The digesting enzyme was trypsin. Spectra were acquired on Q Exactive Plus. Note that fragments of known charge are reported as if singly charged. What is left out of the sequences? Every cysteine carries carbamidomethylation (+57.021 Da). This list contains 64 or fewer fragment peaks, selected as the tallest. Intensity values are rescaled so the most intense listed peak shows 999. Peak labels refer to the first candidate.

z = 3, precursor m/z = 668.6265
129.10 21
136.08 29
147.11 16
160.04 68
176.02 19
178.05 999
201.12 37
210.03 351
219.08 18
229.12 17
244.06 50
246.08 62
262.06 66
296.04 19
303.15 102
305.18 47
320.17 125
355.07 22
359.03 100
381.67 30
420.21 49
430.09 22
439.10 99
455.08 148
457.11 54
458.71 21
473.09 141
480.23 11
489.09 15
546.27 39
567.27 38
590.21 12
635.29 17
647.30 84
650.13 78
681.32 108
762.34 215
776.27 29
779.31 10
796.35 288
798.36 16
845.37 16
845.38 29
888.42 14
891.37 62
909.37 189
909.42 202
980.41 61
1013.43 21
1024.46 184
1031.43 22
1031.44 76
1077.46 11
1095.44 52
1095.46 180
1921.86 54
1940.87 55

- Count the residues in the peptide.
  Its length is 17 residues.

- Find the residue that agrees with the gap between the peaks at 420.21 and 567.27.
  That is a gap of 147.06, so it matches phenylalanine (F) (residue mass 147.07).

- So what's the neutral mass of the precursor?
  The neutral mass is 2002.858 Da, from (m/z − 1.00728) × 3.

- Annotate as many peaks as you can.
  y1-H2O 129.10
immonium Y 136.08
y1 147.11
y2-NH3 201.12
b2-NH3 303.15
y3 305.18
b2 320.17
b6 2+ 381.67
y4 420.21
b4 546.27
y5 567.27
internal-PETDM[+15.9949] 590.21
y6 681.32
b6 762.34
y7-NH3 779.31
y7 796.35
b7-CH4SO 845.38
b7-H2O 891.37
b7 909.37
y8 909.42
b8 980.41
y9 1024.46
b9-CH4SO 1031.44
b9 1095.44

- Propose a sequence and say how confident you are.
  YRPETDM[+15.9949]ADLDNFDSAK - secure, 99%

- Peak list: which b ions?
  b2, b4, b6, b7, b8 and b9.

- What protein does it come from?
  Lysine--tRNA ligase (lysS, Q8XD57), residues 336 to 352.

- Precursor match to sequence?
  The calculated m/z equals 668.6266; accordingly, the error equals -0.1 ppm.